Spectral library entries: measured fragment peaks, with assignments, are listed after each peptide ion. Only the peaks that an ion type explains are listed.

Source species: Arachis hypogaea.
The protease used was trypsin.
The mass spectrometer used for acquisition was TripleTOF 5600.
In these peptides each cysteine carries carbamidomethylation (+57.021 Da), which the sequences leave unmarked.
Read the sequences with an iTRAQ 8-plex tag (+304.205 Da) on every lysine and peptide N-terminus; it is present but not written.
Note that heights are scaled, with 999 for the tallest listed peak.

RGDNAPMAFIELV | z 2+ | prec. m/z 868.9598
231.169	259	y2
305.214	358	whole tag
550.281	216	b8-18^2
689.379	340	b10^2
753.887	999	b11^2
818.445	232	b5
915.491	378	b6
1046.520	834	b7
1089.580	359	a8
1117.587	276	b8
1236.650	296	a9
1264.637	892	b9
1377.704	768	b10
1619.819	463	b12
Conf.: confident